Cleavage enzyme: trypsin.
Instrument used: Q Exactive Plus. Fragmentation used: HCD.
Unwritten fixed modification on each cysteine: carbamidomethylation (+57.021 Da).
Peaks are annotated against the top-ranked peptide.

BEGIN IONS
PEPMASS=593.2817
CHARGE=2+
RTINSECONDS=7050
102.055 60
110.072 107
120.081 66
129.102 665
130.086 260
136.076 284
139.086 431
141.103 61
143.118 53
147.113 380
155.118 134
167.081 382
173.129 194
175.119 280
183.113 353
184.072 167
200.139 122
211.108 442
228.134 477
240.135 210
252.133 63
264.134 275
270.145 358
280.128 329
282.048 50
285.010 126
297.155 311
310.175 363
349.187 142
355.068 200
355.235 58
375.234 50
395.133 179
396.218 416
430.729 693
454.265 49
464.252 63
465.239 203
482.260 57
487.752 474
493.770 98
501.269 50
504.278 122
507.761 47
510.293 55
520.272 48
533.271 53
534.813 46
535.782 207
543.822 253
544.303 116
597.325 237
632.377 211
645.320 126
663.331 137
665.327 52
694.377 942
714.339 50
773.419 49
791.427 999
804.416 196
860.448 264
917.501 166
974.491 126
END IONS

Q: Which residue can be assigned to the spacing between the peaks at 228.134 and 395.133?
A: The gap equals 166.999 and corresponds to serine (S) with phosphorylation, which has a residue mass of 166.998.

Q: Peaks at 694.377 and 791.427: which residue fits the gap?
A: The two peaks differ by 97.050; this matches proline (P), residue mass 97.053.

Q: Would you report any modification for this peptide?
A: Yes. Modification(s): phosphorylation on S3.

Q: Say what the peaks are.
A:
mz,ion
147.113,y_1 +K
310.175,y_2 +Y
510.293,y_4 +SI
597.325,y_5 +S
694.377,y_6 +P
791.427,y_7 +P
396.218,y_7^2
228.134,b_2 +LN
395.133,b_3 +S(+79.97)
129.102,y_1-H2O
130.086,y_1-NH3
773.419,y_7-H2O
860.448,y_8-H3PO4
430.729,y_8-H3PO4^2
974.491,y_9-H3PO4
487.752,y_9-H3PO4^2
211.108,b_2-NH3
297.155,b_3-H3PO4
665.327,b_7-H3PO4
200.139,a_2
282.048,int(NS(+79.97))
482.260,int(PPSSI)
645.320,int(PPSSIY)
136.076,Imm-Y

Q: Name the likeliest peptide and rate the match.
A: LNS(+79.97)PPSSIYK 0.99